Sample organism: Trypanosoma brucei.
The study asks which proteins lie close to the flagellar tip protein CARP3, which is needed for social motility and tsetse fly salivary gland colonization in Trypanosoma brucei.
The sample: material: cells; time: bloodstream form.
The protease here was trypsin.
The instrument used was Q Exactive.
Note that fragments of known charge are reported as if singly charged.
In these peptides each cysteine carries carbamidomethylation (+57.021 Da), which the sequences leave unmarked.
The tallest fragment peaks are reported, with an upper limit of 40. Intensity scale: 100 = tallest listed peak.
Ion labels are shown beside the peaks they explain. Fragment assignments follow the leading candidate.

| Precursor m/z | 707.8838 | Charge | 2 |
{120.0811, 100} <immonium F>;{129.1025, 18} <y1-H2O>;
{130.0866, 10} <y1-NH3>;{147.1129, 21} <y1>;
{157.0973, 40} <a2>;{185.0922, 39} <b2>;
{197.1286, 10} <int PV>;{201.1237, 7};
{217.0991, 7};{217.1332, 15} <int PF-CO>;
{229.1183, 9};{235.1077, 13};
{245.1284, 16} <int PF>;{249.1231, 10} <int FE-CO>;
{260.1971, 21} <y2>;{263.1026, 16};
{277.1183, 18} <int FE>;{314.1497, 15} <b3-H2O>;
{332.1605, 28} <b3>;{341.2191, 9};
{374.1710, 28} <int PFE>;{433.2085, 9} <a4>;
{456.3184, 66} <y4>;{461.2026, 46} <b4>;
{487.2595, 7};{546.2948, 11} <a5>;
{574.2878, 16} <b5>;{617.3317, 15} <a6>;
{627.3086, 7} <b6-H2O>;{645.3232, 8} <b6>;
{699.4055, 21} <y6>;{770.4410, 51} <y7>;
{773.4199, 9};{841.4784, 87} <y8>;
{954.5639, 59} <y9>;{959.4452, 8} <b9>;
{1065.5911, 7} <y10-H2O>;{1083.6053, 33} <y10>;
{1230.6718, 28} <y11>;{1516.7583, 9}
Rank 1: SPFELAANEPVLK, confident, 99%
Elemental formula: C65H103N15O20
Mass error: +1.9 ppm
Share of listed intensity explained: 91%
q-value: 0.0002
Protein's organism: Trypanosoma brucei
Residues whose order the peaks leave open: S1-P2, N8-E9, P10-V11